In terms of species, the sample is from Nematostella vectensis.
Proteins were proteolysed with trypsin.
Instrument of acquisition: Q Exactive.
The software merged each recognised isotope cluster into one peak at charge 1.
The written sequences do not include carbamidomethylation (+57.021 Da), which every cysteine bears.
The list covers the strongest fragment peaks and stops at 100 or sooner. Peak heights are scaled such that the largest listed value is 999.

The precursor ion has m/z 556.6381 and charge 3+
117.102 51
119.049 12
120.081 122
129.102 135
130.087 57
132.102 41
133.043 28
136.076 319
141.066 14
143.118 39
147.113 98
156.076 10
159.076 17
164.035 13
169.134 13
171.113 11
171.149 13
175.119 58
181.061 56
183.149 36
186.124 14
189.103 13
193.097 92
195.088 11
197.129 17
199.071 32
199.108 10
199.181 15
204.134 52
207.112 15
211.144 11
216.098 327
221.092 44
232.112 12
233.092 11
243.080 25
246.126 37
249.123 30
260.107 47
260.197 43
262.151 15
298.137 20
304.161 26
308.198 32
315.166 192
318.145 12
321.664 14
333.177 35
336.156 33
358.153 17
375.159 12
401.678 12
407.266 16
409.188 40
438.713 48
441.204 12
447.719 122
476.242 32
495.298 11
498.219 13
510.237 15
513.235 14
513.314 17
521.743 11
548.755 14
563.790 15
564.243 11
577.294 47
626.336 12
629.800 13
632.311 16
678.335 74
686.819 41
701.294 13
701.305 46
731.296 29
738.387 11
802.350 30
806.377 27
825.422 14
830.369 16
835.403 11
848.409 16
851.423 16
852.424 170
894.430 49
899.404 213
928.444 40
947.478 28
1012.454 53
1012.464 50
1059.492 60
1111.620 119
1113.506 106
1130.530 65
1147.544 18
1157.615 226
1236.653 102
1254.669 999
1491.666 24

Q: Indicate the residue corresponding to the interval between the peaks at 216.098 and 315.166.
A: For a gap of 99.068, the match is valine (V), with residue mass 99.068.

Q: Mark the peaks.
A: 147.113 (y1+), 204.134 (y2+), 333.177 (y3+), 848.409 (y8+), 947.478 (y9+), 1157.615 (y11+), 1254.669 (y12+), 216.098 (b2+), 315.166 (b3+), 129.102 (y1-H2O+), 130.087 (y1-NH3+), 186.124 (y2-H2O+), 1236.653 (y12-H2O+), 199.071 (b2-NH3+), 298.137 (b3-NH3+), 308.198 (internal PPI), 407.266 (internal VPPI)

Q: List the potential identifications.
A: SQVVPPIVNASKDEGK
Confidence: very strong

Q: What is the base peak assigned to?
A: Peak m/z 1254.669 -> y12+: the last 12 residues (PPIVNASKDEGK), charge 1+.

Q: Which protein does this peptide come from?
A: Uncharacterized protein (NEMVEDRAFT_v1g242082, A7S0Z4), residues 339 to 354.